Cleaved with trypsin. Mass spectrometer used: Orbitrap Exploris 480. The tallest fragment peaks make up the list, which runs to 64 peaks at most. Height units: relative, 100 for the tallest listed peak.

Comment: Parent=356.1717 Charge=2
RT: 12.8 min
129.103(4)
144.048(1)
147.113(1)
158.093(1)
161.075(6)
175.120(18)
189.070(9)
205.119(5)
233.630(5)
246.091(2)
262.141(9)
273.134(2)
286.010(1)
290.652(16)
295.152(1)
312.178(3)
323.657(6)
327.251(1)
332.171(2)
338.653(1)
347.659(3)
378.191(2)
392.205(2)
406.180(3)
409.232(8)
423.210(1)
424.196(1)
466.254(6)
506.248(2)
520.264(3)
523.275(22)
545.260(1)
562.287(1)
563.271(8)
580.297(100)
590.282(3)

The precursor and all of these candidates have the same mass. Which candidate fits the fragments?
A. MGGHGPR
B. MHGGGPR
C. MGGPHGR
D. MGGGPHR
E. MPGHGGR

D, sequence MGGGPHR. Ion types: b and y; matched: 9 for A, 3 for B, 9 for C, 11 for D and 3 for E.

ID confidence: 0.99
Annotation: 158.093 (y1-NH3); 161.075 (a2); 175.120 (y1); 189.070 (b2); 233.630 (y4++); 246.091 (b3); 262.141 (y5++); 290.652 (y6++); 295.152 (y2-NH3); 312.178 (y2); 347.659 (precursor-NH3++); 392.205 (y3-NH3); 409.232 (y3); 466.254 (y4); 506.248 (y5-NH3); 523.275 (y5); 563.271 (y6-NH3); 580.297 (y6)